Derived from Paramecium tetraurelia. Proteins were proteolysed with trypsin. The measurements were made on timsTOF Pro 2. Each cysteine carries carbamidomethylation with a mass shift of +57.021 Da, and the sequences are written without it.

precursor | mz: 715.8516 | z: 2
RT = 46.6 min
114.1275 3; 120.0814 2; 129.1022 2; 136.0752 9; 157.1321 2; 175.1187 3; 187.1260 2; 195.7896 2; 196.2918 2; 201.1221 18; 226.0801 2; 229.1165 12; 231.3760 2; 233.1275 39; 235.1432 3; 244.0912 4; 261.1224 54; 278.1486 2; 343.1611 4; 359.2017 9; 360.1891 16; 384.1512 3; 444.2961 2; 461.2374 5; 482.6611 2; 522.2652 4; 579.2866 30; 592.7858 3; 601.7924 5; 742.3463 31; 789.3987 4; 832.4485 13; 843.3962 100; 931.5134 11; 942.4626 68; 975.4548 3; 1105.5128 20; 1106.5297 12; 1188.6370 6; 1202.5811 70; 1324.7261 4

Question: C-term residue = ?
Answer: R, arginine.

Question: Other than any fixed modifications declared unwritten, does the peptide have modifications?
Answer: No modification to report.

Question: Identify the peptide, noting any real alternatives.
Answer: VEPYVTYGYPSR
How sure: 99%
Also possible: none

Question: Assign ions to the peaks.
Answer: y1 (175.12) | y3 (359.20) | y4 (522.27) | y5 (579.29) | y6 (742.35) | y7 (843.40) | y8 (942.46) | y9 (1105.51) | y10 (1202.58) | y10++ (601.79) | b2 (229.12) | y10-H2O++ (592.79) | a2 (201.12) | internal-PY-CO (233.13) | internal-PY (261.12) | internal-PYV (360.19) | internal-YGY (384.15) | internal-PYVT (461.24) | imm. Y (136.08)

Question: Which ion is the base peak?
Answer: The peak at m/z 843.3962 comes from y7, that is, the last 7 residues (TYGYPSR), charge 1+.